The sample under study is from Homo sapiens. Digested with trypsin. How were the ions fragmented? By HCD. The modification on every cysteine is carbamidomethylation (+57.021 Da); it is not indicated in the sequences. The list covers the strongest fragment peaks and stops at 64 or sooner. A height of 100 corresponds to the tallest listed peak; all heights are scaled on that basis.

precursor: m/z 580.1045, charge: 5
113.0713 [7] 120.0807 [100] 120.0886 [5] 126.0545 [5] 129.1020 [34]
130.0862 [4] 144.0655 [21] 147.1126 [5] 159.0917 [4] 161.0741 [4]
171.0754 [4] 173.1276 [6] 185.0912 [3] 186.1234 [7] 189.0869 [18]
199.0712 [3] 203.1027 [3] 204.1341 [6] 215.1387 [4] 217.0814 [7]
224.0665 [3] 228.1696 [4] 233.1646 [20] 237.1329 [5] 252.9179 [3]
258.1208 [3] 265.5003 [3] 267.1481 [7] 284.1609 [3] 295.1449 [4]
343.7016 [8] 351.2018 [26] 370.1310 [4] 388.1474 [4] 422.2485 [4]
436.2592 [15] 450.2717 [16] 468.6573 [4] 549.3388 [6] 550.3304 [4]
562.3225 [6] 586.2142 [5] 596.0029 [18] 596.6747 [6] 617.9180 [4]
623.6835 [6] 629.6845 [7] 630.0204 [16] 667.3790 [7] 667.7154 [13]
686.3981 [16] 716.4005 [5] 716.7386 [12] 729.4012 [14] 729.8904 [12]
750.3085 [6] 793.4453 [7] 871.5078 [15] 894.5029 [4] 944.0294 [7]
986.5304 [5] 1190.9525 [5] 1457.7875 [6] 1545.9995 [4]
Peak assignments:
* 147.1126 = y1
* 204.1341 = y2
* 351.2018 = y3
* 450.2717 = y4
* 549.3388 = y5
* 686.3981 = y6
* 343.7016 = y6^2
* 871.5078 = y8
* 436.2592 = y8^2
* 986.5304 = y9
* 1457.7875 = y13
* 729.4012 = y13^2
* 793.4453 = y14^2
* 562.3225 = y15^3
* 596.0029 = y16^3
* 944.0294 = y17^2
* 629.6845 = y17^3
* 667.3790 = y18^3
* 716.4005 = y19^3
* 217.0814 = b2
* 388.1474 = b4
* 750.3085 = b7
* 129.1020 = y1-18
* 130.0862 = y1-17
* 186.1234 = y2-18
* 199.0712 = b2-18
* 370.1310 = b4-18
* 586.2142 = b6-17
* 189.0869 = a2
* 185.0912 = int. TT-18
* 203.1027 = int. TT
* 215.1387 = int. IT
* 228.1696 = int. VK
* 237.1329 = int. HV
* 258.1208 = int. AW
* 267.1481 = int. FF-28
* 295.1449 = int. FF
* 422.2485 = int. GKHV
* 120.0807 = immonium F
* 159.0917 = immonium W
* 630.0204 = y17^3 isotope
* 667.7154 = y18^3 isotope
* 716.7386 = y19^3 isotope
Call: DTNGSQFFITTVKTAWLDGKHVVFGK (prob. 0.99)
Mods: none; Formula: C134H202N34O38; Theoretical neutral mass: 2895.4919 Da; Precursor mass error: -2.0 ppm; Precursor neutral mass: 2895.486 Da